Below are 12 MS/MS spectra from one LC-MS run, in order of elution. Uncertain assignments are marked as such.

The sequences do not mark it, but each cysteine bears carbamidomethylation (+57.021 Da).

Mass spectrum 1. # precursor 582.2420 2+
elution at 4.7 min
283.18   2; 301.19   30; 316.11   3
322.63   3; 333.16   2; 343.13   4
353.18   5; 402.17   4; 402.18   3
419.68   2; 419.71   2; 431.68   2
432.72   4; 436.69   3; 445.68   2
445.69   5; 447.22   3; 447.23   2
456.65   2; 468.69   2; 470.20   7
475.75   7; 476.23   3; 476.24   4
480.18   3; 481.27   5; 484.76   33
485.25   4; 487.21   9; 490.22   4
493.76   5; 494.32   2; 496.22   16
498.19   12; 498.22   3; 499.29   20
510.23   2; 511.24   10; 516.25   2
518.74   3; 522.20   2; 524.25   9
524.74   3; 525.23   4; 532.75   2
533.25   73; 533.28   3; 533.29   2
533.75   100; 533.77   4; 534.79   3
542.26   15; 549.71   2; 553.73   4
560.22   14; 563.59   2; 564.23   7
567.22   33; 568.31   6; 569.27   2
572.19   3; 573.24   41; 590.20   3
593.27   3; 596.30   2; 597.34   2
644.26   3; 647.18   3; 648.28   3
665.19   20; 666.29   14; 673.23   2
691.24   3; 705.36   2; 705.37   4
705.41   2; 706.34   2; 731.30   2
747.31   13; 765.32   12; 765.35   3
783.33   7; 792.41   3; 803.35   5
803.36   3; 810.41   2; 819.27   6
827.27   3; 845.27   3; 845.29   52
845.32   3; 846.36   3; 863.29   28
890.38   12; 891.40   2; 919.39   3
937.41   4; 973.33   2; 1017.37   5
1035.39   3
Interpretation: GDTSHS(ph)PTPGK - confident, 99%
Modified residues: phosphorylation on S6
Calculated monoisotopic mass: 1162.4656 Da
From protein: CTTNBP2 N-terminal-like protein (CTTNBP2NL, Q9P2B4)
Peak annotations:
- 301.19: y3
- 499.29: y5
- 666.29: y6
- 803.35: y7
- 402.18: y7 2+
- 890.38: y8
- 445.69: y8 2+
- 496.22: y9 2+
- 553.73: y10 2+
- 498.19: b5
- 665.19: b6
- 863.29: b8
- 1017.37: b10
- 283.18: y3-H2O
- 481.27: y5-H2O
- 568.31: y6-H3PO4
- 648.28: y6-H2O
- 705.37: y7-H3PO4
- 353.18: y7-H3PO4 2+
- 792.41: y8-H3PO4
- 436.69: y8-H2O 2+
- 447.22: y9-H3PO4 2+
- 487.21: y9-H2O 2+
- 343.13: b4-H2O
- 480.18: b5-H2O
- 567.22: b6-H3PO4
- 647.18: b6-H2O
- 765.32: b8-H3PO4
- 845.29: b8-H2O
- 919.39: b10-H3PO4
- 470.20: a5
- 533.25: precursor-H3PO4 2+
- 573.24: precursor-H2O 2+

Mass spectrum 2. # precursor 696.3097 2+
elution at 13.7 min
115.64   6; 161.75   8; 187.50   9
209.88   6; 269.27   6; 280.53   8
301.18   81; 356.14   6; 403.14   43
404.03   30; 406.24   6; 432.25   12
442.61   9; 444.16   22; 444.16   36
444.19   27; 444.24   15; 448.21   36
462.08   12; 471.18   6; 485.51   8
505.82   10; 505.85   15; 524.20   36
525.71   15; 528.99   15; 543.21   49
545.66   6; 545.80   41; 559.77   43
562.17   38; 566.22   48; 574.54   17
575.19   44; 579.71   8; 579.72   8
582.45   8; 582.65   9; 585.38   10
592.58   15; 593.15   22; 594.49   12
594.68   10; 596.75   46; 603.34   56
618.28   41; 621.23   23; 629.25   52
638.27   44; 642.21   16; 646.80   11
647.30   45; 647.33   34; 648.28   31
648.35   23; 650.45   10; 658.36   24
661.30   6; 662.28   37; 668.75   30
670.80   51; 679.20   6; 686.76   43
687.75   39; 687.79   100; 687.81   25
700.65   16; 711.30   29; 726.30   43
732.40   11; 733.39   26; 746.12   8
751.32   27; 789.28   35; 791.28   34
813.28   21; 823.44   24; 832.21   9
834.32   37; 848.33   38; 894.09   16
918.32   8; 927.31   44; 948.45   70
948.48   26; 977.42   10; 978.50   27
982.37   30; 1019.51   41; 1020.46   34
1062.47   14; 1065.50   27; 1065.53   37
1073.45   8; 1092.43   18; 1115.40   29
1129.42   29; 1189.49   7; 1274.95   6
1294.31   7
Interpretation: SLY(ph)TDESSKPGK - likely, 75% or S(ph)LYTDESSKPGK - unlikely, 15%
The peaks do not settle the modification site.
From protein: Nucleolar and spindle-associated protein 1 (NUSAP1, Q9BXS6)
Peak annotations for the first candidate:
- 301.18: y3
- 603.34: y6
- 732.40: y7
- 948.45: y9
- 444.16: b3
- 789.28: b6
- 642.21: b5-H2O
- 647.33: precursor-H3PO4 2+
- 687.79: precursor-NH3 2+

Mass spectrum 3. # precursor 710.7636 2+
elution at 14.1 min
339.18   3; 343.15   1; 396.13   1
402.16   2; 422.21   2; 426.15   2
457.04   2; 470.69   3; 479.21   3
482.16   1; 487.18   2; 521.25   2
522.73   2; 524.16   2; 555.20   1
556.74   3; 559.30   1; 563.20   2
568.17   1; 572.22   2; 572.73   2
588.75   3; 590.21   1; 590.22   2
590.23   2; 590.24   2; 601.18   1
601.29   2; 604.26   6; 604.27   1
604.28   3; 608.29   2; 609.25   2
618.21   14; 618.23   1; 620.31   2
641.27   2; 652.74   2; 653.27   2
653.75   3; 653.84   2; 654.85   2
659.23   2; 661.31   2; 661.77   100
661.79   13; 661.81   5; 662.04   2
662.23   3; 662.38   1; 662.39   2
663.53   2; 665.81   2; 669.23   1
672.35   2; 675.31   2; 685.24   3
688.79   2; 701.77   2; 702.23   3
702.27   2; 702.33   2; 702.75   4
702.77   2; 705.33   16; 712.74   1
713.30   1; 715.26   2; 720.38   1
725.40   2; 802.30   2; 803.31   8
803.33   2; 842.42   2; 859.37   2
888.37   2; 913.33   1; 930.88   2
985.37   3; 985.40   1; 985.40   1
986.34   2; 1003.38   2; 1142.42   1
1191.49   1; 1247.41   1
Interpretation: DYSDHPSGGS(ph)YR - probable, 95%
Modified residues: phosphorylation on S10
Calculated monoisotopic mass: 1419.5092 Da
Peak annotations:
- 803.31: y7
- 402.16: y7 2+
- 470.69: y8 2+
- 1142.42: y10
- 618.21: b5
- 715.26: b6
- 802.30: b7
- 521.25: y5-H3PO4
- 705.33: y7-H3PO4
- 479.21: y9-H3PO4 2+
- 522.73: y10-H3PO4 2+
- 563.20: y10-NH3 2+
- 604.26: y11-H3PO4 2+
- 985.37: b10-H3PO4
- 590.22: a5
- 661.77: precursor-H3PO4 2+

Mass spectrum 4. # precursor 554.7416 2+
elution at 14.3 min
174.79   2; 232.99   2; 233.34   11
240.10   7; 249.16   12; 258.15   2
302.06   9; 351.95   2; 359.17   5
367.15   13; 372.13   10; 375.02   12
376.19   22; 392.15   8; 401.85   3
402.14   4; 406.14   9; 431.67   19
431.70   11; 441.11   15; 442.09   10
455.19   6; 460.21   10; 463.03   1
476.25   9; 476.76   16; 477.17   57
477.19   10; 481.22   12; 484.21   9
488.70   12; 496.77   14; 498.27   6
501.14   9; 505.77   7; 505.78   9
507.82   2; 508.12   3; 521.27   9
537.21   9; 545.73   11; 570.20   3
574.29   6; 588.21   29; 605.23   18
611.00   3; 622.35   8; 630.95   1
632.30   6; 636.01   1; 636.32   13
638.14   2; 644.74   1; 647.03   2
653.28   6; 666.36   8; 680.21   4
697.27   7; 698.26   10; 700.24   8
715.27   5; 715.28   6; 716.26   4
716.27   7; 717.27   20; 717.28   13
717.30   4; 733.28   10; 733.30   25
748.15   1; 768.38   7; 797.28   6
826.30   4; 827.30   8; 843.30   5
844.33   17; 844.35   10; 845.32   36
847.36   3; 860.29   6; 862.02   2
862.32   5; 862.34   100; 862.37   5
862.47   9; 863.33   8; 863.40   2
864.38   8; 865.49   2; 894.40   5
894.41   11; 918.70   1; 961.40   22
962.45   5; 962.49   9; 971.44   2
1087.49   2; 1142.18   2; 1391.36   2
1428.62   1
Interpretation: FVEQQSY(ph)K - confident, 99%
Modified residues: phosphorylation on Y7
Calculated monoisotopic mass: 1107.4638 Da
From protein: Protein SCAF11 (SCAF11, Q99590)
Peak annotations:
- 477.17: y3
- 605.23: y4
- 733.30: y5
- 367.15: y5 2+
- 862.34: y6
- 431.67: y6 2+
- 961.40: y7
- 376.19: b3
- 632.30: b5
- 372.13: y2-H2O
- 588.21: y4-NH3
- 715.28: y5-H2O
- 716.26: y5-NH3
- 844.33: y6-H2O
- 545.73: precursor-H2O 2+

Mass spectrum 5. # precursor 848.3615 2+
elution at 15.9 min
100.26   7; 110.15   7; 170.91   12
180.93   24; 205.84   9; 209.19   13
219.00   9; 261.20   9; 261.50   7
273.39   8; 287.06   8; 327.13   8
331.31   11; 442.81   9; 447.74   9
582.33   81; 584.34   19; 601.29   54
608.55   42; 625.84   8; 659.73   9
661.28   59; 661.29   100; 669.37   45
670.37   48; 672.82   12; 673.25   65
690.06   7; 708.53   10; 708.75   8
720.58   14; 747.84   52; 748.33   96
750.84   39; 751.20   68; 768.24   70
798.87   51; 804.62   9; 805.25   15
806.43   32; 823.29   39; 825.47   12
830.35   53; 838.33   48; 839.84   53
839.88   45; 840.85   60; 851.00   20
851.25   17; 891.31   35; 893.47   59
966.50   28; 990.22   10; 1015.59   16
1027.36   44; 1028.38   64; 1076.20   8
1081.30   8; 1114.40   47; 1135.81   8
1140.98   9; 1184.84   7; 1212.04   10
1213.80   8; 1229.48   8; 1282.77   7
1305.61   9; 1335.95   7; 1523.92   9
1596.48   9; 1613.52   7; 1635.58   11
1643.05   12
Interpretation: SDATNY(ph)ASHSPPVNR - likely, 80% or S(ph)DATNYASHSPPVNR - unlikely, 5%
The peaks do not settle the modification site.
From protein: AMSH-like protease (STAMBPL1, Q96FJ0)
Peak annotations for the first candidate:
- 582.33: y5
- 669.37: y6
- 806.43: y7
- 893.47: y8
- 661.29: y11 2+
- 1027.36: b9
- 1114.40: b10
- 839.84: precursor-NH3 2+

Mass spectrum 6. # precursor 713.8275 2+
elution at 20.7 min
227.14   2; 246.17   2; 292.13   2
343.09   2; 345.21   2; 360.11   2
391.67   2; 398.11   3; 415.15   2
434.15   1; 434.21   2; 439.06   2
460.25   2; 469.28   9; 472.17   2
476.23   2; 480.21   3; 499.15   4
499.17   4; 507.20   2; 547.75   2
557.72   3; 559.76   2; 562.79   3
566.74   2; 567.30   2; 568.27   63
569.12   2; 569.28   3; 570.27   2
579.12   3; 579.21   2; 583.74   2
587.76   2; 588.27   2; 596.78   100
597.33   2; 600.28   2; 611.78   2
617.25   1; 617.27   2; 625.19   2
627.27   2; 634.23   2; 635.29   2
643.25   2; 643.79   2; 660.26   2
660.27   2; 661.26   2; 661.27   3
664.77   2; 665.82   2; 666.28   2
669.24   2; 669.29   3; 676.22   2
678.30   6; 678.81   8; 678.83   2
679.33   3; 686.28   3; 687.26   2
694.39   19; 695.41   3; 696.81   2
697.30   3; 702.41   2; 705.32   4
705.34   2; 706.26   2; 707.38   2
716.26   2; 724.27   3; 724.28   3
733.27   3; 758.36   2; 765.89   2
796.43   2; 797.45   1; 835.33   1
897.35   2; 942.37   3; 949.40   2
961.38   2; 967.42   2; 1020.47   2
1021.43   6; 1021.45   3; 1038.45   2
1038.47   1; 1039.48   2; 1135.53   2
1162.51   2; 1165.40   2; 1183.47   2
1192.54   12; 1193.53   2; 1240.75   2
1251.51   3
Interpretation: AYGPY(ph)TPQPQPK - probable, 95%
Modified residues: phosphorylation on Y5
Calculated monoisotopic mass: 1425.6330 Da
From protein: Forkhead box protein C1 (FOXC1, Q12948)
Peak annotations:
- 469.28: y4
- 597.33: y5
- 694.39: y6
- 1038.47: y8
- 1135.53: y9
- 568.27: y9 2+
- 1192.54: y10
- 596.78: y10 2+
- 678.30: y11 2+
- 292.13: b3
- 733.27: b6
- 1183.47: b10
- 227.14: y2-NH3
- 1020.47: y8-H2O
- 1021.45: y8-NH3
- 587.76: y10-H2O 2+
- 588.27: y10-NH3 2+
- 669.29: y11-H2O 2+
- 705.32: precursor-NH3 2+
- 398.11: internal GPY(ph)
- 678.81: y11 2+ isotope

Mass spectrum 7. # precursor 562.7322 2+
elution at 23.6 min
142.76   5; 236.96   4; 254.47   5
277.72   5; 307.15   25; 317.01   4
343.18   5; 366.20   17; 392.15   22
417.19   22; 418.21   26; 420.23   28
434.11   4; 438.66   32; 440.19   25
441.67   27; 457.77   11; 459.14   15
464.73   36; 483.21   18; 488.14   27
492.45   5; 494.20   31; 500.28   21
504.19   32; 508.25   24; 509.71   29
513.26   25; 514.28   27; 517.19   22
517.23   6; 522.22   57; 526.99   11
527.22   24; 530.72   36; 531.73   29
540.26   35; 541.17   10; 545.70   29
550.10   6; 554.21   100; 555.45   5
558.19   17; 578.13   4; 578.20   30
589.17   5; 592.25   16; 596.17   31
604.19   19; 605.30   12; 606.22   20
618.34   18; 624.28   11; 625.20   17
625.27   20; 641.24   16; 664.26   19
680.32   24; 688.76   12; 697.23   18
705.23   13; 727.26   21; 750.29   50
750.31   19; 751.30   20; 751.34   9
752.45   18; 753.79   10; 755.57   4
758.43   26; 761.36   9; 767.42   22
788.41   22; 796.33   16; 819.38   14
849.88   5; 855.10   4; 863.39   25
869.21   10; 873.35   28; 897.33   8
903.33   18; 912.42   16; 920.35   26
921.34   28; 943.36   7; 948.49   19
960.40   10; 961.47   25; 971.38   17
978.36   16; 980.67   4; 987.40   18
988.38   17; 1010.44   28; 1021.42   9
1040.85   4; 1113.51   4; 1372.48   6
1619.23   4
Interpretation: M(ox)NLY(ph)SLCK - probable, 90%
Modified residues: oxidation on M1 and phosphorylation on Y4
Calculated monoisotopic mass: 1123.4443 Da
From protein: Serine/threonine-protein kinase Nek7 (NEK7, Q8TDX7)
Peak annotations:
- 307.15: y2
- 420.23: y3
- 750.29: y5
- 863.39: y6
- 705.23: b5
- 978.36: b7
- 960.40: y7-NH3
- 641.24: b5-CH4SO
- 554.21: precursor-NH3 2+

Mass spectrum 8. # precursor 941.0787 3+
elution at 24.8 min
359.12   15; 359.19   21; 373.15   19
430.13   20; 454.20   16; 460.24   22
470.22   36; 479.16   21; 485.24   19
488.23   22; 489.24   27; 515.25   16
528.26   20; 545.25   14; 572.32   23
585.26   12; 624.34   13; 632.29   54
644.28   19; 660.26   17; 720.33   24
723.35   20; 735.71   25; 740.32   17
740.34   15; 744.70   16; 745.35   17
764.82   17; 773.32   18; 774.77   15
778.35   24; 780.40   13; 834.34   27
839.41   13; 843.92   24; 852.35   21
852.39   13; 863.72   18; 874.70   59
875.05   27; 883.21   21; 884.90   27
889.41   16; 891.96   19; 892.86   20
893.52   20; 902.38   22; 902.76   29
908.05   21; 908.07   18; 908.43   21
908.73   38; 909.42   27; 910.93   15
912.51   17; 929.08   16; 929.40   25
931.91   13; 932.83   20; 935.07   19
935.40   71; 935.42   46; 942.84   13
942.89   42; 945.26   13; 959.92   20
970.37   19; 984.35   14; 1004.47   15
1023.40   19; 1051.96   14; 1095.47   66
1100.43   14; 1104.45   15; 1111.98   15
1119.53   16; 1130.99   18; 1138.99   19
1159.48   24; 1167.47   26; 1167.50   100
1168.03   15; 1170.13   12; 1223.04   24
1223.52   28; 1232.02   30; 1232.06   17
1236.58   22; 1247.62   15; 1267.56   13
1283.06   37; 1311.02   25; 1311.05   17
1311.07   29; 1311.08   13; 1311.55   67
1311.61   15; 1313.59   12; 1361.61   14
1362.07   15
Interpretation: VTGTEGSSSTLVDY(ph)TSTSSTGGS(ph)PVRK - unlikely, 25% or VTGTEGSSSTLVDYTSTSS(ph)TGGS(ph)PVRK - unlikely, 10% or VTGTEGSSSTLVDYTSTS(ph)STGGS(ph)PVRK - unlikely, 10% or VTGTEGSSSTLVDYTS(ph)TSSTGGS(ph)PVRK - unlikely, 5% or other - possible, 50%
The peaks do not settle the modification site.
Peak annotations for the first candidate:
- 723.35: y6
- 1051.96: y19 2+
- 1095.47: y20 2+
- 1138.99: y21 2+
- 1167.50: y22 2+
- 1232.02: y23 2+
- 1311.05: y25 2+
- 1361.61: y26 2+
- 908.05: y26 3+
- 359.19: b4
- 488.23: b5
- 545.25: b6
- 632.29: b7
- 745.35: y14-H3PO4 2+
- 852.39: y16-H3PO4 2+
- 892.86: y16-NH3 2+
- 1223.04: y23-H2O 2+
- 1223.52: y23-NH3 2+
- 470.22: b5-H2O
- 460.24: a5
- 908.43: precursor-H3PO4 3+
- 935.07: precursor-H2O 3+
- 935.40: precursor-NH3 3+

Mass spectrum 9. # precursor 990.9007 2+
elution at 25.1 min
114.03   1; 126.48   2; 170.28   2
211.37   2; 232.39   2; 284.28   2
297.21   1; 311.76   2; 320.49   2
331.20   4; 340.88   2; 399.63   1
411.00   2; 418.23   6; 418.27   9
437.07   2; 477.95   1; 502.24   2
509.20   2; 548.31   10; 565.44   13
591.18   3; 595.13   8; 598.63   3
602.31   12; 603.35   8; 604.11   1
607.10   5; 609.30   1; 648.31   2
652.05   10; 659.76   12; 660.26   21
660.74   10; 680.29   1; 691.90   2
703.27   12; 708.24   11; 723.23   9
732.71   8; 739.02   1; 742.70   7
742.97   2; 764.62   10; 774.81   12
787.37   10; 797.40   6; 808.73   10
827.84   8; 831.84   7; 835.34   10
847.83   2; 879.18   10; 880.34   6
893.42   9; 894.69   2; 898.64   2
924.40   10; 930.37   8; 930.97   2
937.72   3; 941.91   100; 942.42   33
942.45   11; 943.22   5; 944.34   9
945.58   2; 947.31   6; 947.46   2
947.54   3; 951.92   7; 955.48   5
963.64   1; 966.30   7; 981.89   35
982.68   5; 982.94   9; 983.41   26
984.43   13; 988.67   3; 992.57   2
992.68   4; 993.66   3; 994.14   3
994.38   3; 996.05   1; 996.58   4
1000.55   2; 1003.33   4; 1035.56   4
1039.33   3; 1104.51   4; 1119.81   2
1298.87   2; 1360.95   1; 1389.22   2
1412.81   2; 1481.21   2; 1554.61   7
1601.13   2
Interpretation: TTKS(ph)PS(ph)DSGYSYETIGK - possible, 40% or TTKSPSDS(ph)GY(ph)SYETIGK - unlikely, 15% or T(ph)TKS(ph)PSDSGYSYETIGK - unlikely, 5% or TTKSPS(ph)DSGY(ph)SYETIGK - unlikely, 5% or other - unlikely, 35%
The peaks do not settle the modification site.
Peak annotations for the first candidate:
- 418.27: y4
- 797.40: y7
- 1104.51: y10
- 331.20: b3
- 942.45: y8-H2O
- 1003.33: b9-H2O
- 880.34: b15-H2O 2+
- 941.91: precursor-H3PO4 2+
- 981.89: precursor-H2O 2+

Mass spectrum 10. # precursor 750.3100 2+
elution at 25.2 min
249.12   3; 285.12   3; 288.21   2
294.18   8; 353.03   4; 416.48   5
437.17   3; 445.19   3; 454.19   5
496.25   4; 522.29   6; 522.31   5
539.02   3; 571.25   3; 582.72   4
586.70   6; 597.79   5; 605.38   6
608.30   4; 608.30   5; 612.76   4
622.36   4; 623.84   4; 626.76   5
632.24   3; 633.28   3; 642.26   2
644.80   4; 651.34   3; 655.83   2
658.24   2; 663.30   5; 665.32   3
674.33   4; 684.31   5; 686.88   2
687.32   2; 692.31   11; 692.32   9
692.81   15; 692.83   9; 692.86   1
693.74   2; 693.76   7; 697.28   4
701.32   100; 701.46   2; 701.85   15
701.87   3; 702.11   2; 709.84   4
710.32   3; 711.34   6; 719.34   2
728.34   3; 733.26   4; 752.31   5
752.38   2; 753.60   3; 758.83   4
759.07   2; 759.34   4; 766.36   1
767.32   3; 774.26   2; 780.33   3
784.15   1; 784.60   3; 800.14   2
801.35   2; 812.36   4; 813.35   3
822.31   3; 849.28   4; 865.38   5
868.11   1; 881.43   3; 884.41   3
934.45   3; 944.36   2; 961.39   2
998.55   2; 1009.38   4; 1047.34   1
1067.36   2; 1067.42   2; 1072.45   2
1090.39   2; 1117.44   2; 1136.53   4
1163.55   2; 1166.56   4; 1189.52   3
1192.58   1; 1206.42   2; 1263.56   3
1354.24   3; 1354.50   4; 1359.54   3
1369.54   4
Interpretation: S(ph)SQDHVDEEVFK - likely, 80% or SS(ph)QDHVDEEVFK - unlikely, 15%
The peaks do not settle the modification site.
From protein: Serine/threonine-protein kinase RIO1 (RIOK1, Q9BRS2)
Peak annotations for the first candidate:
- 522.29: y4
- 651.34: y5
- 766.36: y6
- 849.28: b7
- 285.12: b3-H3PO4
- 1009.38: b9-H3PO4
- 701.32: precursor-H3PO4 2+

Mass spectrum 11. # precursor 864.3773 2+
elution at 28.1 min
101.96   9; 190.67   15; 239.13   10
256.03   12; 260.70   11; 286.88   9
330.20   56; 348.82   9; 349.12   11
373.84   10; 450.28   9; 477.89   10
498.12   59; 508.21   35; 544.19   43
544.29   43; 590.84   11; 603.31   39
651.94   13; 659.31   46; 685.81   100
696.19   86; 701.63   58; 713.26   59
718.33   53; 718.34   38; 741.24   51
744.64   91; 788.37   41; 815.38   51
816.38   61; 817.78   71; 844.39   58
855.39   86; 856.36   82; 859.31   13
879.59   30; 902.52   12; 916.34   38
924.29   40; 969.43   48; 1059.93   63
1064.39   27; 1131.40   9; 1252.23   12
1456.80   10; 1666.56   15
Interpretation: LFVENDS(ph)PSDGGTPGR - probable, 85% or other - unlikely, 15%
Modified residues: phosphorylation on S7
Calculated monoisotopic mass: 1726.7200 Da
From protein: Retinoblastoma-like protein 2 (RBL2, Q08999)
Peak annotations:
- 544.29: y6
- 659.31: y7
- 603.31: b5
- 718.34: b6
- 815.38: precursor-H3PO4 2+

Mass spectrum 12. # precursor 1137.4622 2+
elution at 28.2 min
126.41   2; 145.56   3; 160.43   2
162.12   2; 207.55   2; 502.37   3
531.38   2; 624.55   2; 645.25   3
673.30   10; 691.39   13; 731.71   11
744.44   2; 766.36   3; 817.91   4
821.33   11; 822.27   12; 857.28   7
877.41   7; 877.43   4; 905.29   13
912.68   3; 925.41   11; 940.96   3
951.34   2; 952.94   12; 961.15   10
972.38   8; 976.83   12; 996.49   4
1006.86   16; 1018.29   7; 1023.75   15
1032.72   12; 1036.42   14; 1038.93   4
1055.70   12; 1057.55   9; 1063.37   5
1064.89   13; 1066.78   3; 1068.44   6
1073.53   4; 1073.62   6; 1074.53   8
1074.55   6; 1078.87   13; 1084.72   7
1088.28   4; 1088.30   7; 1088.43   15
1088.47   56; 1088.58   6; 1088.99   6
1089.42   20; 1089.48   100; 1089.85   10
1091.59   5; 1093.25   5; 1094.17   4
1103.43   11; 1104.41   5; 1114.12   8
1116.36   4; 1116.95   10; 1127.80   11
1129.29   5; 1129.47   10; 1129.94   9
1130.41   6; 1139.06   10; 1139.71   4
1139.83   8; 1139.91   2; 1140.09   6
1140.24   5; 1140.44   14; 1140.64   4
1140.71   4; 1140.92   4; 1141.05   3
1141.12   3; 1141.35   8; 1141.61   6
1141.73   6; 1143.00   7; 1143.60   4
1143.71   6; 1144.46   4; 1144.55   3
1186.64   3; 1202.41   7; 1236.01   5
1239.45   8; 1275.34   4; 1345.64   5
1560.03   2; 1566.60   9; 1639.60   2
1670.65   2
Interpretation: S(ph)DSESEEEDLPVGEEVCKR - possible, 55% or other - possible, 45%
Peak annotations:
- 877.43: y7
- 1073.53: y9
- 1186.64: y10
- 952.94: y16 2+
- 1088.30: b9
- 1088.47: precursor-H3PO4 2+

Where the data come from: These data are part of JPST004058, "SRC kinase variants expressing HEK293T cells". Sampled organism(s): Homo sapiens. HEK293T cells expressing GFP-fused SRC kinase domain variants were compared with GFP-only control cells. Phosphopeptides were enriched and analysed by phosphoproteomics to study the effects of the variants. Protease used: trypsin.